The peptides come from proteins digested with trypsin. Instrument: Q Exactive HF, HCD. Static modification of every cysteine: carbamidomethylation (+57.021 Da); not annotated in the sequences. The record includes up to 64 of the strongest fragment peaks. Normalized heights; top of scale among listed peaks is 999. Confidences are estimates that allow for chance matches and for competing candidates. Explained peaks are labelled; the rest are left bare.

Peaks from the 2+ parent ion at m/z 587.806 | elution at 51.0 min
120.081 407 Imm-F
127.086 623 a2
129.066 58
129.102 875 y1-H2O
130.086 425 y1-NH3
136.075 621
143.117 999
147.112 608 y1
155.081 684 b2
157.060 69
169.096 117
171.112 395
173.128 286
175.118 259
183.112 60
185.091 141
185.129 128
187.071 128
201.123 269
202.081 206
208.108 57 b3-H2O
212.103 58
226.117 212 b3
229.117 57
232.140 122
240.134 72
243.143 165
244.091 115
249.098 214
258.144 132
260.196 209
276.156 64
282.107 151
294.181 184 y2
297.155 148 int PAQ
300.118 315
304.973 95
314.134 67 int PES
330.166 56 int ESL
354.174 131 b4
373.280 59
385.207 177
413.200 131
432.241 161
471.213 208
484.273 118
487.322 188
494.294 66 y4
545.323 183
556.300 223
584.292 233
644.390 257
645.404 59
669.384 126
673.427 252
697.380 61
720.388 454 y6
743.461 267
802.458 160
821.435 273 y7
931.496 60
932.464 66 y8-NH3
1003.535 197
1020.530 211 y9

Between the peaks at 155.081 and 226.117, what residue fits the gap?
A gap of 71.036 fits alanine (A), residue mass 71.037.

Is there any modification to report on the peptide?
Nope.

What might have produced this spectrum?
GPAQTPESLFK - near certain, 99%
Likely co-fragmented peptide: GLSNESVNLLK/2 at m/z 587.32, with 171.112 (b2) | 258.144 (b3) | 260.196 (y2) | 373.280 (y3) | 487.322 (y4) | 802.458 (y7) | 1003.535 (y9)